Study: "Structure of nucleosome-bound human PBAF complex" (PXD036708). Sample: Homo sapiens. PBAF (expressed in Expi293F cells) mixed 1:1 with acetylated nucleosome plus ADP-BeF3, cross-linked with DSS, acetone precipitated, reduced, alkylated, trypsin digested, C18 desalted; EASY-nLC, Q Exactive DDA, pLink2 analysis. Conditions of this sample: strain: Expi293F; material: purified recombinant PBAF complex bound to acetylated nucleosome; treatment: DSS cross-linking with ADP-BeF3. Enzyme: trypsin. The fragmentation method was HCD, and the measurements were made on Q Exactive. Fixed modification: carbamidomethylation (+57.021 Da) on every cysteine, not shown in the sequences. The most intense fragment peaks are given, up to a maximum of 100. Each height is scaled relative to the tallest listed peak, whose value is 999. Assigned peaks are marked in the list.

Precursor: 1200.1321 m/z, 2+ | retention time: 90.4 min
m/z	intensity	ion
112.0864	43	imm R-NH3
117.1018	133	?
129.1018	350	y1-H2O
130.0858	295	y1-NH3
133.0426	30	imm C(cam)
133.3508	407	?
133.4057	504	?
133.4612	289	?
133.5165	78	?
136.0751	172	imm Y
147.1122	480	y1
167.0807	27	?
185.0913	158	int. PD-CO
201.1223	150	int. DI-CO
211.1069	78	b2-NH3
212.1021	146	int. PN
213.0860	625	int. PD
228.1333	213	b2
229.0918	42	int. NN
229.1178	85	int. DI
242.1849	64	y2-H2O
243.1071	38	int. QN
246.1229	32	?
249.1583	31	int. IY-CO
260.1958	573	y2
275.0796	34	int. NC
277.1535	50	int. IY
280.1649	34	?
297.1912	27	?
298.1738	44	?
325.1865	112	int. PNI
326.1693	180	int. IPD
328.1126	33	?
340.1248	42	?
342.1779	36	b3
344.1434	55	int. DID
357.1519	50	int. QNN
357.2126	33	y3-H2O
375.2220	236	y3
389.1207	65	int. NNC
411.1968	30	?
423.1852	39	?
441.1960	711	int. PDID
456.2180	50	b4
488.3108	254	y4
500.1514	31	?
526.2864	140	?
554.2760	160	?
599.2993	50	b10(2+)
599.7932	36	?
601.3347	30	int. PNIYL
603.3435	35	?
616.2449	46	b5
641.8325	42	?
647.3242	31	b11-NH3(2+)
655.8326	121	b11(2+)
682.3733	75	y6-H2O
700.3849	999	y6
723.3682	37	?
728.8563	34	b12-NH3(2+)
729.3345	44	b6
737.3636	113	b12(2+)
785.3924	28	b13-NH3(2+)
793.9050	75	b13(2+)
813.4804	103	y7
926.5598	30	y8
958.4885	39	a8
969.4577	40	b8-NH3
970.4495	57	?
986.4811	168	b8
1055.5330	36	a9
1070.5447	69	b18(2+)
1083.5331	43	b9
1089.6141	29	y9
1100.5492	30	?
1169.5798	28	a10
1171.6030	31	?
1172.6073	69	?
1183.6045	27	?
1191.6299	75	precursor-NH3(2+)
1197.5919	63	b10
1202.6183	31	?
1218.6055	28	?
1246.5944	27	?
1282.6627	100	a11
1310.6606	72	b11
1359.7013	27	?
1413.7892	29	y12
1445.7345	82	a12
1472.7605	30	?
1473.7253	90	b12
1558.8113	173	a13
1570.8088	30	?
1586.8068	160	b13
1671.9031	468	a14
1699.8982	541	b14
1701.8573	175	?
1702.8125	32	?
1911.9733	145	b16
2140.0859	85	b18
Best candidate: VQNNCLTRPNIYLIPDIDLK
Confidence: secure
Modifications: only the fixed ones | Chemical formula: C106H175N29O32S | Calculated monoisotopic mass: 2398.2679 Da | Precursor error: -7.6 ppm | Share of listed intensity explained: 78% | Backbone bonds with an ion: 16 of 19 | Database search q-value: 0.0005 | From protein: SWI/SNF complex subunit SMARCC1 (SMARCC1, Q92922) | Position in protein: 160-179 | Organism: Homo sapiens | Observed mass: 2398.250 Da | Cleavage: one end was not made by the enzyme